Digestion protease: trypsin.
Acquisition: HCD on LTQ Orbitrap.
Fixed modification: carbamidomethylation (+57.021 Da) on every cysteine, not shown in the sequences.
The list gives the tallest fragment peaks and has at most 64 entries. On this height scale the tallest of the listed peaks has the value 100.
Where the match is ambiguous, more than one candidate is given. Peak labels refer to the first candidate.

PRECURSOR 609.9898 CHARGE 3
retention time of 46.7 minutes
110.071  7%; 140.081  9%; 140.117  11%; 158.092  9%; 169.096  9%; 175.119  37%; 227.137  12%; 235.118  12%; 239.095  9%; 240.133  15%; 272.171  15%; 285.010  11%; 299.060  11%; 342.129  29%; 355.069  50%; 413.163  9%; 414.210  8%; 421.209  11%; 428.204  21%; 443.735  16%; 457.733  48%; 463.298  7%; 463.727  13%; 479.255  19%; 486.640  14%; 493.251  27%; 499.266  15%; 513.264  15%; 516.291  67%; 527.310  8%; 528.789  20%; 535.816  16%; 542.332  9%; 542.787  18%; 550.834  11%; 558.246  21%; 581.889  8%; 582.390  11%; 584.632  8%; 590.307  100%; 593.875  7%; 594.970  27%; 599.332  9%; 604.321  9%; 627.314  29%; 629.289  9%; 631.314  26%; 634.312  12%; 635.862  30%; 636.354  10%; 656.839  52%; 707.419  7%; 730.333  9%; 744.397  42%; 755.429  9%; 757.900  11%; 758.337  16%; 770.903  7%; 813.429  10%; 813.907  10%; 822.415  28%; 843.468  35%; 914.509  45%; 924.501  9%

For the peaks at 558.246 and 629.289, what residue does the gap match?
A gap of 71.043 fits alanine (A), residue mass 71.037.

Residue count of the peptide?
A total of 15 residues.

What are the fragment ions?
y1 = 175.119, y4 = 516.291, y5 = 631.314, y6 = 744.397, y7 = 843.468, y8 = 914.509, y9++ = 535.816, y11++ = 635.862, y13++ = 757.900, y14++ = 822.415, b4 = 558.246, b5 = 629.289, b6 = 758.337, b7++ = 457.733, b8++ = 493.251, b9++ = 542.787, b10++ = 599.332, b11++ = 656.839, y1-NH3 = 158.092, y4-NH3 = 499.266, y9-NH3++ = 527.310, y14-NH3++ = 813.907, a6 = 730.333, precursor-NH3+++ = 604.321

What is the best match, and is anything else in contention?
R(me2)EEDAEK(me2)AVIDLNNR - 85%; else something unlisted - 15%

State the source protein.
Splicing factor U2AF 35 kDa subunit (U2af1, Q9D883), residues 119 to 133.

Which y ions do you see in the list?
y1, y4, y5, y6, y7, y8, y9, y11, y13 and y14.

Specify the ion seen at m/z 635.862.
That peak, m/z 635.862, is y11++: the last 11 residues (AEKAVIDLNNR), charge 2+.

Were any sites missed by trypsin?
Count: 0.